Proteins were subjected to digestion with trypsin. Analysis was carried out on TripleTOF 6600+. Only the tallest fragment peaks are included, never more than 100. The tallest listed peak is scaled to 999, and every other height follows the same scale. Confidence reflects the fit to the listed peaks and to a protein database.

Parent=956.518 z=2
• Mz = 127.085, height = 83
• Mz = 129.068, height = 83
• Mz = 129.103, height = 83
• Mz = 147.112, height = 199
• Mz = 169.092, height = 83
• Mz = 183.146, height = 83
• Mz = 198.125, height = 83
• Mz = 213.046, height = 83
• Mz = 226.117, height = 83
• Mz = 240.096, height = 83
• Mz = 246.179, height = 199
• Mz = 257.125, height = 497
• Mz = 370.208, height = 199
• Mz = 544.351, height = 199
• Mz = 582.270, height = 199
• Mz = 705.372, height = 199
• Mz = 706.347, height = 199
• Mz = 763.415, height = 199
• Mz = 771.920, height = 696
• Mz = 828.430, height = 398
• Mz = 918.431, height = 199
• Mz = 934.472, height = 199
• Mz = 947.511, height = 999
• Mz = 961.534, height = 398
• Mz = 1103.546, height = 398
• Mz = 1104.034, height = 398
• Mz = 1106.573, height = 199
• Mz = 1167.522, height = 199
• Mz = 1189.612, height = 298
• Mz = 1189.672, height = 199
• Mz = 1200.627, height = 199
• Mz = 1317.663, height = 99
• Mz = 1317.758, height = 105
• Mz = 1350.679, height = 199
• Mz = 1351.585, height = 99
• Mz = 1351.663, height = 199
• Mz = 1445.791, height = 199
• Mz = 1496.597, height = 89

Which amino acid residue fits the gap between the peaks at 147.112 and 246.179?
The gap equals 99.067 and corresponds to valine (V), which has a residue mass of 99.068.

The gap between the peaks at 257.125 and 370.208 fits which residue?
The distance between the peaks is 113.083, which fits the residue mass of leucine or isoleucine (L/I), 113.084.

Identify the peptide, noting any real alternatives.
QQLPQQDIFGNVNAIVK (high, 99%)

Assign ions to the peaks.
parent-H2O^2+ at 947.51; y14^2+ at 771.92; b2 at 257.13; y9 at 961.53; y5 at 544.35; y1 at 147.11; y2 at 246.18; b3 at 370.21; b6-H2O at 705.37; b6-NH3 at 706.35; y14-NH3^2+ at 763.42; b8-NH3 at 934.47; y11 at 1189.67; b12-H2O at 1350.68; b12-NH3 at 1351.66; y13 at 1445.79; y1-H2O at 129.10; int PQ-CO at 198.13; int PQ at 226.12; b2-NH3 at 240.10

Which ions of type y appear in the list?
y1, y2, y5, y9, y11, y13 and y14.

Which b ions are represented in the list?
b2 and b3.